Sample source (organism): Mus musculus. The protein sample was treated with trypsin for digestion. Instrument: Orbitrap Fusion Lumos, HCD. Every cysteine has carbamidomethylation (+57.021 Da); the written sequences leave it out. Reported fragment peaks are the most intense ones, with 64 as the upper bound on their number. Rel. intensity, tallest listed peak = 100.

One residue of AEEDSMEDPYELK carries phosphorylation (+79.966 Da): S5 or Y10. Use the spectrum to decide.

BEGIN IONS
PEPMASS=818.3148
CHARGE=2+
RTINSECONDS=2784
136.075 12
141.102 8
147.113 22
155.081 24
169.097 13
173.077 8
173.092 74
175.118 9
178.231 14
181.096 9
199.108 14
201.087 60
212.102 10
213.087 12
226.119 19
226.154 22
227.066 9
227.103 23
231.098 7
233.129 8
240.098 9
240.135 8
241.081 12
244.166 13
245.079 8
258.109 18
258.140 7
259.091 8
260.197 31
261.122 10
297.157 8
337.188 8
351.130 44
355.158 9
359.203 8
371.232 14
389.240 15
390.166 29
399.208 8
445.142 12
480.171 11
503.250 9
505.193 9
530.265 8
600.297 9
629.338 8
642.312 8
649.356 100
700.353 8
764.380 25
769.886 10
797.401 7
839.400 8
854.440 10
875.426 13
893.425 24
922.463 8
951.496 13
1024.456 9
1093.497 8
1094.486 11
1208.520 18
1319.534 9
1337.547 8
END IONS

The modification is placed on S5, which gives AEEDS[+79.9663]MEDPYELK. Supporting ion data: y5 at 649.356, y6 at 764.380 and y7 at 893.425. Fit: S5, not Y10.

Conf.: 99%
Identified fragments: {"y1": 147.113, "y2": 260.197, "y3": 389.240, "y5": 649.356, "y6": 764.380, "y7": 893.425, "y8": 1024.456, "b2": 201.087, "y3-18": 371.232, "y9-98": 1093.497, "y10-98": 1208.520, "y11-98": 1337.547, "a2": 173.092, "int DP": 213.087, "int ED-18": 227.066, "int EE-28": 231.098, "int PY-28": 233.129, "int EE-18": 241.081, "int ED": 245.079, "int EE": 259.091, "int PY": 261.122, "int PYE": 390.166, "int PYEL": 503.250, "int EDPY": 505.193, "immonium Y": 136.075}